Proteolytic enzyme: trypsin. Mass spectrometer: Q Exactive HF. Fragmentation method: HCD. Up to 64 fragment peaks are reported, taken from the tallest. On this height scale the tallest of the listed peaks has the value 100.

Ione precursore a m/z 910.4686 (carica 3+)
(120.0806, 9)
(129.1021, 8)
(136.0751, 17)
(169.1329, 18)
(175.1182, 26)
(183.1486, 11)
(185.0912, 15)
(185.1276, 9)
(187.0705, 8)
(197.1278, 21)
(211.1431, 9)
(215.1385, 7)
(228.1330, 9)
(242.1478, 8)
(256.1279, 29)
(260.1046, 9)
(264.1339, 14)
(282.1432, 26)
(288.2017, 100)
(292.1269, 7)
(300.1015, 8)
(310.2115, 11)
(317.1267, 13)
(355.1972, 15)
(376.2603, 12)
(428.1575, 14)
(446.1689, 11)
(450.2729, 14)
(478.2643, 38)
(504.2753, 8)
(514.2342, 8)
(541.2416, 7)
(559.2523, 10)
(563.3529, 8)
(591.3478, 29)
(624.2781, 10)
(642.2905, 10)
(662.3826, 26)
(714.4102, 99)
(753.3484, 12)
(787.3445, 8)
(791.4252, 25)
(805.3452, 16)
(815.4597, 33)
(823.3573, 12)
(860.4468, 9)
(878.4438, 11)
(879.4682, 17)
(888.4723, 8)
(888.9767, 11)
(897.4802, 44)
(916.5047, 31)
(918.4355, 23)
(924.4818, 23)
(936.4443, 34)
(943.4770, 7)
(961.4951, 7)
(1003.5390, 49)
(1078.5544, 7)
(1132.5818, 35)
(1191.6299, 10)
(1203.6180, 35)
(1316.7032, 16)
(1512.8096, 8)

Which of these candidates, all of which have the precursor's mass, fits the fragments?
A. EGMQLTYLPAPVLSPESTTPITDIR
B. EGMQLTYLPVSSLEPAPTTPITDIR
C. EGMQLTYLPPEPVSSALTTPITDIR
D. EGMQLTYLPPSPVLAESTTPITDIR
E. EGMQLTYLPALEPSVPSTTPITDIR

D.

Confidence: 0.99
Fragment annotation:
  288.2017 y2
  714.4102 y6
  1003.5390 y9
  897.4802 y17++
  478.2643 int PPSPV
  1132.5818 y10
  1203.6180 y11
  936.4443 b8
  815.4597 y7
  916.5047 y8
  591.3478 int PPSPVL
  175.1182 y1
  282.1432 int PPS
  791.4252 y15-H2O++
  918.4355 b8-H2O
  197.1278 int PV
  169.1329 int PV-CO
  136.0751 imm Y
  805.3452 b7-H2O
  1316.7032 y12
  185.0912 int PS
  428.1575 b4-H2O
  264.1339 int PPS-H2O
  317.1267 int GMQ
  823.3573 b7
  310.2115 int PVL
  183.1486 int LP-CO
  446.1689 b4
  888.9767 y17-NH3++
  559.2523 b5
  642.2905 b6-H2O
  211.1431 int LP
  185.1276 int LA
  260.1046 int MQ
  888.4723 y17-H2O++
  300.1015 b3-H2O
  242.1478 int QL
  187.0705 b2
  504.2753 y4
  1512.8096 y14
  541.2416 b5-H2O
  215.1385 int LT